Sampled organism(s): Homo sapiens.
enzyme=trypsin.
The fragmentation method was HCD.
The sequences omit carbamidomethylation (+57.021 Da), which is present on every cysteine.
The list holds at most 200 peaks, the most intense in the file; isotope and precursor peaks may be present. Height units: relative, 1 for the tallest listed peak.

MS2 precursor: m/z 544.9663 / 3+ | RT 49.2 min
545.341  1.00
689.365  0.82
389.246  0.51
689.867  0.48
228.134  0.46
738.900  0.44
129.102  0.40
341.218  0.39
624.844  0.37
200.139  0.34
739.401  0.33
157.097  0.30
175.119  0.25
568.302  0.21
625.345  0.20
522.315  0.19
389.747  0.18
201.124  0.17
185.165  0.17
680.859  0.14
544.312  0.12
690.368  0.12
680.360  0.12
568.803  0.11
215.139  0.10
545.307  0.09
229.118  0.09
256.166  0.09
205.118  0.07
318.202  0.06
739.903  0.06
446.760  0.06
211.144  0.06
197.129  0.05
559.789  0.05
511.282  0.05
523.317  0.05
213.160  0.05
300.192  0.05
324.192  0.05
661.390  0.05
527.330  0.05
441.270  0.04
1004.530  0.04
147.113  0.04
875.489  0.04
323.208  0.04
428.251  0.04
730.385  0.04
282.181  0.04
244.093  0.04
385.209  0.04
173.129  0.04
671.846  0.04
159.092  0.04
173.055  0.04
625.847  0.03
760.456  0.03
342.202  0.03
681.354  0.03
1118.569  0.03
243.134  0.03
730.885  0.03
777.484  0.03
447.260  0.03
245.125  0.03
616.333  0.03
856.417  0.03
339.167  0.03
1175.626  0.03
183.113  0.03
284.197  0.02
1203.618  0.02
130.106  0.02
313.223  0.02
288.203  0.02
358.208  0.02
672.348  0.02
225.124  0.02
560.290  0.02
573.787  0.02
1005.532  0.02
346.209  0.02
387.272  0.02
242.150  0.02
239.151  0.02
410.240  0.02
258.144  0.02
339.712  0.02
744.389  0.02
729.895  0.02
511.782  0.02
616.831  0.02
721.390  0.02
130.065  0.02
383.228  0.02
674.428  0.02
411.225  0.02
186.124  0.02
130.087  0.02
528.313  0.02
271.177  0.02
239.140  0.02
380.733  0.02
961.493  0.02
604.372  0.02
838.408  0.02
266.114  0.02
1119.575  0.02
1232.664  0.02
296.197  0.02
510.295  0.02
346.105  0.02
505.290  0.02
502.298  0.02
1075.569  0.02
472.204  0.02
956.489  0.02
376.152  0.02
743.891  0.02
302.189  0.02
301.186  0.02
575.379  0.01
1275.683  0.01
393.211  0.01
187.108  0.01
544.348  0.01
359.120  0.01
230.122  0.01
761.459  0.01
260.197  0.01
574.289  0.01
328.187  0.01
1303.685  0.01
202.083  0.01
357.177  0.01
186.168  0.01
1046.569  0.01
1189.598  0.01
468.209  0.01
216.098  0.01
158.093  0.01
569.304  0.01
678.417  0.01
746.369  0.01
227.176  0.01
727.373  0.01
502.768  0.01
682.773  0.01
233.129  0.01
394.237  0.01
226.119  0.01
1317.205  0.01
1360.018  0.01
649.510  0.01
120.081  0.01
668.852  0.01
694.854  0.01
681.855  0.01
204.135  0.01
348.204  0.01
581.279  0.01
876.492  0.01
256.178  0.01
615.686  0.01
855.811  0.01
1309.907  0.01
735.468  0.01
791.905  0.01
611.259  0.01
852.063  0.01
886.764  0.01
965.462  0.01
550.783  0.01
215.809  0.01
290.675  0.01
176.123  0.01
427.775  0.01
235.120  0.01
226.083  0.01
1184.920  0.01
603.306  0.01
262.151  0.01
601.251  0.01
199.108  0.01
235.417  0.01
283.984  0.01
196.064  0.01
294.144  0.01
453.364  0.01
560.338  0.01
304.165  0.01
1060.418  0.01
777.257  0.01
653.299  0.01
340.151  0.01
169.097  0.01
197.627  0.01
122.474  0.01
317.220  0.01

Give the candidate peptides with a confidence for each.
[+43.0058]-LVELNEDVRPHIR
Confidence in the match: 99%

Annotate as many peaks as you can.
y(11)++ (689.365) | y(6)++ (389.246) | y(11)++ iso1 (689.867) | int(LN) (228.134) | y(12)++ (738.900) | a(1) (129.102) | y(10)++ (624.844) | int(LN-CO) (200.139) | y(12)++ iso1 (739.401) | b(1) (157.097) | y(1) (175.119) | y(9)++ (568.302) | y(10)++ iso1 (625.345) | y(4) (522.315) | y(6)++ iso1 (389.747) | int(VE-CO) (201.124) | y(11)-NH3++ (680.859) | y(11)++ iso2 (690.368) | y(11)-H2O++ (680.360) | y(9)++ iso1 (568.803) | int(EL-CO) (215.139) | int(VE) (229.118) | b(2) (256.166) | y(12)++ iso2 (739.903) | y(7)++ (446.760) | y(9)-NH3++ (559.789) | y(8)++ (511.282) | y(4) iso1 (523.317) | int(VEL-H2O) (324.192) | y(5)-NH3 (661.390) | y(8)-NH3 (1004.530) | y(7)-NH3 (875.489) | y(12)-NH3++ (730.385) | int(NE) (244.093) | b(3) (385.209) | y(10)++ iso2 (625.847) | y(6)-NH3 (760.456) | int(VEL) (342.202) | y(9)-NH3 (1118.569) | int(EL) (243.134) | y(12)-NH3++ iso1 (730.885) | y(6) (777.484) | y(7)++ iso1 (447.260) | y(10)-NH3++ (616.333) | int(ELN-H2O) (339.167) | a(1) iso1 (130.106) | y(2) (288.203) | int(EL-H2O) (225.124) | y(9)-NH3++ iso1 (560.290) | y(8)-NH3 iso1 (1005.532) | y(5)++ (339.712) | b(12)++ (729.895) | y(8)++ iso1 (511.782) | y(10)-NH3++ iso1 (616.831) | y(2)-NH3 (271.177) | y(6)-NH3++ (380.733) | y(9)-NH3 iso1 (1119.575) | y(4)-NH3 (505.290) | int(LNED) (472.204) | int(NED) (359.120) | int(VE) iso1 (230.122) | y(6)-NH3 iso1 (761.459) | int(ELN) (357.177) | int(NE-CO) (216.098) | y(1)-NH3 (158.093) | y(9)++ iso2 (569.304) | y(5) (678.417) | y(8)-NH3++ (502.768) | int(PHI) (348.204) | y(7)-NH3 iso1 (876.492) | int(VR) (256.178) | y(1) iso1 (176.123) | int(PH) (235.120) | int(NE-H2O) (226.083)

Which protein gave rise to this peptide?
CTD small phosphatase-like protein 2 (CTDSPL2, Q05D32), residues 442 to 454.

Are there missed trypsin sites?
Zero missed sites.

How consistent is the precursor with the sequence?
The m/z calculates to 544.9654, so the error is +1.7 ppm.

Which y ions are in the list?
y1, y2, y4, y5, y6, y7, y8, y9, y10, y11 and y12.